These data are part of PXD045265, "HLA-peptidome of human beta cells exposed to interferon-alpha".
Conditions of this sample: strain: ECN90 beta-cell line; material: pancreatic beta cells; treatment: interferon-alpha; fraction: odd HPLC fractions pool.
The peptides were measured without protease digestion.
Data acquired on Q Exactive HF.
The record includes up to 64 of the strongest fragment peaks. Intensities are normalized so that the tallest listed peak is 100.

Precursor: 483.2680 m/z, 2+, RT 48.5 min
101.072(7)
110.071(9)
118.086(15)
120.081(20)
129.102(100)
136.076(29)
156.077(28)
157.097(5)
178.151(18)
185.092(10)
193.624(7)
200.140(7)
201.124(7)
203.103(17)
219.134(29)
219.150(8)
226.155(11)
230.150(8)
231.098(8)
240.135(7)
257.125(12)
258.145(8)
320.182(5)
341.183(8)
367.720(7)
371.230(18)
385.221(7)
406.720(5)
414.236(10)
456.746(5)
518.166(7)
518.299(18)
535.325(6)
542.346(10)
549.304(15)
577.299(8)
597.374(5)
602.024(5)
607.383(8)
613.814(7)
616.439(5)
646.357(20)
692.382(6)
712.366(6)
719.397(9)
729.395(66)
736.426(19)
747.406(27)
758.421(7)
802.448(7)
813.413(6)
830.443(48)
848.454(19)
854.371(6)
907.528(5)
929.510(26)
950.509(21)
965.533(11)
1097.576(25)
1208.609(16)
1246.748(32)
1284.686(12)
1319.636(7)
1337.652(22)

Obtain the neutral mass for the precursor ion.
The value is 964.521 Da, the product of (m/z − 1.00728) and 2.

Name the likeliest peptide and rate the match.
KEIFQTTV
Probability correct: 99%

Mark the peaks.
| m/z | ion |
|---|---|
| 118.086 | y1 |
| 219.134 | y2 |
| 320.182 | y3 |
| 258.145 | b2 |
| 371.230 | b3 |
| 518.299 | b4 |
| 646.357 | b5 |
| 747.406 | b6 |
| 848.454 | b7 |
| 201.124 | y2-H2O |
| 577.299 | y5-H2O |
| 240.135 | b2-H2O |
| 729.395 | b6-H2O |
| 830.443 | b7-H2O |
| 230.150 | a2 |
| 965.533 | precursor |
| 101.072 | immonium Q |
| 120.081 | immonium F |

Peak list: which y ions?
y1, y2 and y3.